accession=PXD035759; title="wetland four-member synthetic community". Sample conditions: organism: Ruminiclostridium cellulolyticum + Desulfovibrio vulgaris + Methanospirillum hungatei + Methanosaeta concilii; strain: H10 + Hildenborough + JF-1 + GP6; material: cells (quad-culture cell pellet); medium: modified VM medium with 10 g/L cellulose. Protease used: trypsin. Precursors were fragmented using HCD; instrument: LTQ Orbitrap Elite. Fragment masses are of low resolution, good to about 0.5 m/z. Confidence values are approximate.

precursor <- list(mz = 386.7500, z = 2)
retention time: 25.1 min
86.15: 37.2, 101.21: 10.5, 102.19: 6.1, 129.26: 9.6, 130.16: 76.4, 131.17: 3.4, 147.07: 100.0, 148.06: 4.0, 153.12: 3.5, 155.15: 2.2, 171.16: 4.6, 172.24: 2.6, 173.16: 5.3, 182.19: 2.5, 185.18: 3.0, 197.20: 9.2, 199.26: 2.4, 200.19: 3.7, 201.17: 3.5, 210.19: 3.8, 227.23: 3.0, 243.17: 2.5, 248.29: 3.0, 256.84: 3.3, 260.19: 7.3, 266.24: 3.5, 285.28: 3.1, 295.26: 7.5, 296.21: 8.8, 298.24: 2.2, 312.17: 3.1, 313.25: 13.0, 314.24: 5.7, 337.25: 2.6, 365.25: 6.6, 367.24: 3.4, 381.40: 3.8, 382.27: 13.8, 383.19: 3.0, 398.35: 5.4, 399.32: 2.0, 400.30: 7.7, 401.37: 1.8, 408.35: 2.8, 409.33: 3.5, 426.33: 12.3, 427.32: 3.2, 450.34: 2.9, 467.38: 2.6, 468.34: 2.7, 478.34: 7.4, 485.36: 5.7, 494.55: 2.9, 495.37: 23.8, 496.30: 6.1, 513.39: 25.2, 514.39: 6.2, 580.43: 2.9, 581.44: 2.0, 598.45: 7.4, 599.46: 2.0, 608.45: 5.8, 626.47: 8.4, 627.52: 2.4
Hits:
1) KALLSIQ (95%)
Mods: none; Formula: C35H65N9O10; Calculated mass: 771.4854 Da; Intensity explained: 67%; Protein match: Endoglucanase F (celCCF, P37698); Residues: 716-722; Measured neutral mass: 771.485 Da
What each peak is: y1 = 147.07, y2 = 260.19, b2 = 200.19, b3 = 313.25, b4 = 426.33, b5 = 513.39, b6 = 626.47, y1-17 = 130.16, y2-17 = 243.17, b2-18 = 182.19, b3-18 = 295.26, b3-17 = 296.21, b4-18 = 408.35, b4-17 = 409.33, b5-18 = 495.37, b6-18 = 608.45, a1 = 101.21, a3 = 285.28, immonium L/I = 86.15, b4+i = 427.32, b5+i = 514.39, b6+i = 627.52